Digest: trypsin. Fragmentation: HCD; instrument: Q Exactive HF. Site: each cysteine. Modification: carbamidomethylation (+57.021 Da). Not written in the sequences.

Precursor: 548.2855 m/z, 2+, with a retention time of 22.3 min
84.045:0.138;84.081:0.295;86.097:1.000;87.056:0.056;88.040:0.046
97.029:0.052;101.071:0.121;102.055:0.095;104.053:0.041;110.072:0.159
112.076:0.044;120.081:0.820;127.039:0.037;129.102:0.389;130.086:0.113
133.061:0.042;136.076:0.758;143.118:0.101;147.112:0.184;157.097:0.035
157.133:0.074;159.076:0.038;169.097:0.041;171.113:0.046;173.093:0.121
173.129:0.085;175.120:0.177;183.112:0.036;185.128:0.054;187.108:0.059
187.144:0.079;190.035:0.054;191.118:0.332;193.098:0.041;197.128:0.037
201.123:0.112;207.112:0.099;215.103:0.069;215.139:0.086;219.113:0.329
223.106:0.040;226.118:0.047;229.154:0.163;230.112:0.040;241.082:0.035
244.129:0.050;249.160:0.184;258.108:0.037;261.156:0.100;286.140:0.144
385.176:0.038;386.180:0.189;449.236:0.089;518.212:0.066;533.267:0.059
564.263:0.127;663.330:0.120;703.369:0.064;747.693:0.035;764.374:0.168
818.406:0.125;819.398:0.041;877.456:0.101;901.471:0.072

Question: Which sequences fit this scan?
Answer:
- FALTVDSTNK (confidence 0.99)

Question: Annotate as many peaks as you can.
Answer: {"84.08": "Imm-K-NH3", "86.10": "Imm-L/I", "87.06": "Imm-N", "88.04": "Imm-D", "120.08": "Imm-F", "129.10": "y1-H2O", "130.09": "y1-NH3", "147.11": "y1", "157.13": "int. AL-CO", "173.13": "int. TV-CO", "183.11": "int. TV-H2O", "185.13": "int. AL", "187.11": "int. VD-CO", "187.14": "int. LT-CO", "191.12": "a2", "197.13": "int. LT-H2O", "201.12": "int. TV", "215.10": "int. VD", "215.14": "int. LT", "219.11": "b2", "244.13": "y2-NH3", "261.16": "y2", "449.24": "y4", "564.26": "y5", "663.33": "y6", "764.37": "y7", "877.46": "y8"}

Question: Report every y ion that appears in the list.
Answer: y1, y2, y4, y5, y6, y7 and y8.

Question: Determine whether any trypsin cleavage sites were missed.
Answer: Missed sites: 0.